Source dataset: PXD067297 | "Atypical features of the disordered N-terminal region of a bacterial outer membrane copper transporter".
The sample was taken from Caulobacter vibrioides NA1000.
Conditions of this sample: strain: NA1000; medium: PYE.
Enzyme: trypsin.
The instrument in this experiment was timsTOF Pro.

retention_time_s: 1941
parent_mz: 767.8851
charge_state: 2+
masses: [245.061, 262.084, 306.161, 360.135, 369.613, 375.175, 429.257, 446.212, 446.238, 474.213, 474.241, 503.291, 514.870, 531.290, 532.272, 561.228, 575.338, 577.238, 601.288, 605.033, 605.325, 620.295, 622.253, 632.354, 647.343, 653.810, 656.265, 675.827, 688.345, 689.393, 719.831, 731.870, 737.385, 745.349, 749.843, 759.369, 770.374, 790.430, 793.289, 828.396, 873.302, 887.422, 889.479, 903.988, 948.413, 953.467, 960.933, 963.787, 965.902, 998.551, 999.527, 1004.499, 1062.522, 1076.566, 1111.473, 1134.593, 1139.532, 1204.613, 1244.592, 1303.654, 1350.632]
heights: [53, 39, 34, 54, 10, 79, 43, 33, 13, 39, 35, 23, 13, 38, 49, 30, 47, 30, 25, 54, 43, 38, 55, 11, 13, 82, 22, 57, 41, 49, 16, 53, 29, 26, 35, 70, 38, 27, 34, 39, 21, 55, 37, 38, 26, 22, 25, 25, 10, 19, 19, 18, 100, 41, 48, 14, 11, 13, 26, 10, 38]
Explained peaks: 306.161 [y(2)], 632.354 [y(5)], 675.827 [y(13)^2], 745.349 [b(8)], 759.369 [prec-NH3^2], 790.430 [y(7)], 828.396 [b(9)-H2O], 889.479 [y(8)], 1350.632 [y(13)]
Putative peptide: AIM(ox)AGDAVTGVQVMR
Assignment confidence: 90%
Mods: oxidation on M3
Precursor mass error: -5.7 ppm
Share of listed intensity explained: 16%
Organism: Caulobacter vibrioides